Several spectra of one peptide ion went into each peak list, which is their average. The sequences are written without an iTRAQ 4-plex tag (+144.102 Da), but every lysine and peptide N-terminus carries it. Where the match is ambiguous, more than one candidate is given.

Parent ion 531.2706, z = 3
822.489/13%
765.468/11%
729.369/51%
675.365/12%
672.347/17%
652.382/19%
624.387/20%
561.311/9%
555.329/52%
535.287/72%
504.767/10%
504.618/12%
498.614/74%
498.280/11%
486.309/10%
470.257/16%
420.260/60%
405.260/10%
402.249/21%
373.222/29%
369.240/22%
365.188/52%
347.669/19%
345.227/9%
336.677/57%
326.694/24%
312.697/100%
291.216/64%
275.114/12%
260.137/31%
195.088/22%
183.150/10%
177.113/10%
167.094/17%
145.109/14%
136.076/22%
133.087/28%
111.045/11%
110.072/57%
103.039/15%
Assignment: DIIS[Phospho]PIGHDEK
Estimated confidence: 0.99
Other possibilities: none
Mods: phosphorylation on S4
Elemental formula: C61[13C]6H111N16[15N]2O24P
Bond coverage: 9 of 10
Order not shown by the fragments: P5-I6
Assignments: 291.216 (y1+); 420.260 (y2+); 535.287 (y3+); 672.347 (y4+); 336.677 (y4++); 729.369 (y5+); 365.188 (y5++); 470.257 (y7++); 260.137 (b1+); 373.222 (b2+); 486.309 (b3+); 402.249 (y2-H2O+); 504.767 (y8-H3PO4++); 561.311 (y9-H3PO4++); 555.329 (b4-H3PO4+); 652.382 (b5-H3PO4+); 765.468 (b6-H3PO4+); 822.489 (b7-H3PO4+); 345.227 (a2+); 498.614 (parent-H3PO4+++); 167.094 (internal GH-CO); 195.088 (internal GH); 110.072 (immonium H); 145.109 (tag ion)

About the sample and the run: The sample comes from Plasmodium falciparum. Fragmentation mode: HCD.